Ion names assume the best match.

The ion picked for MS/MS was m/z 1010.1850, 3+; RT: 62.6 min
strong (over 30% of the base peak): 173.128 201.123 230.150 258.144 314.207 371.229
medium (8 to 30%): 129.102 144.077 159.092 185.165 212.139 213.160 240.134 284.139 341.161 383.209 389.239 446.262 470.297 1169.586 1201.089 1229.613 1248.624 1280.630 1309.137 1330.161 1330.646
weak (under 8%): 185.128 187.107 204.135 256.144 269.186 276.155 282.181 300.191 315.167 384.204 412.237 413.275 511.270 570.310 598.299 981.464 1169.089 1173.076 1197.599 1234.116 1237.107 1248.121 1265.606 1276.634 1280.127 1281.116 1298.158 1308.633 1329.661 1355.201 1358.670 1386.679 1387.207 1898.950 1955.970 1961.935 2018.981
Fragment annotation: 276.155 y_2, 389.239 y_3, 1961.935 y_16, 981.464 y_16++, 1201.089 y_20++, 1280.127 y_22++, 1329.661 y_23++, 258.144 b_2, 371.229 b_3, 470.297 b_4, 129.102 y_1-H2O, 1169.089 y_20-CH4SO++, 1248.121 y_22-CH4SO++, 240.134 b_2-H2O, 230.150 a_2, 282.181 int(IVS-H2O), 300.191 int(IVS), 315.167 int(VSAG), 341.161 int(GPW), 383.209 int(PWV), 413.275 int(IIVS), 159.092 imm(W), 1169.586 y_20-CH4SO++ isotope, 1248.624 y_22-CH4SO++ isotope, 1280.630 y_22++ isotope, 1330.161 y_23++ isotope
Proposed peptide: [Carbamidomethyl]-SIIVSAGPWVAFEQSNFRGEM[Oxidation]FILEK (long shot, 35%)

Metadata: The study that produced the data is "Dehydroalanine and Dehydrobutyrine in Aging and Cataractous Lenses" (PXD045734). The biological material was derived from Homo sapiens. Sample details: material: lens fiber cells; extract: urea-insoluble fraction; lens region: outer nucleus. Cleaved with trypsin. Instrument and fragmentation method: Q Exactive, HCD.